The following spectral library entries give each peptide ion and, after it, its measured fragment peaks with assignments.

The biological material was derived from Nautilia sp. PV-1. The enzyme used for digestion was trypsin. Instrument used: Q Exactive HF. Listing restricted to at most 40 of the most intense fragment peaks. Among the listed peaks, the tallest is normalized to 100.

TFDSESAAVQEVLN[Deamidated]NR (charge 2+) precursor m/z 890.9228
164.23 11
175.12 12 y1
216.11 65
216.13 38
216.14 39
216.15 19
221.13 21 a2
269.80 12
289.16 100 y2
404.19 12 y3
517.27 13 y4
775.39 86
873.43 17 y7
963.47 15
972.51 18 y8
1043.55 40 y9
1201.62 44 y11
1532.70 15 y14
Probability correct: 0.95

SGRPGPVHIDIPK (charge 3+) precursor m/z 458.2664
110.07 17 imm(H)
129.10 8 y1-H2O
130.09 3 y1-NH3
136.08 3
141.10 6
147.11 7 y1
155.12 11
175.12 6
183.11 12
185.16 6
200.14 100
207.11 3
213.16 5
216.23 5
226.15 4 y2-H2O
228.13 29
244.17 21 y2
245.12 3
262.15 54
276.65 3 b6^2+
301.16 3 b3
312.18 3
327.20 10
361.71 3 y6^2+
366.18 3 internal-HID
377.18 6
380.71 10
394.71 11 b8^2+
455.24 6 b5
476.25 14
479.26 4 internal-HIDI
508.77 39 b10^2+
551.31 4
585.36 3 y5
589.33 40
623.36 12 a7
651.36 18 b7
688.40 81
722.42 3 y6
811.47 12
Probability correct: 0.90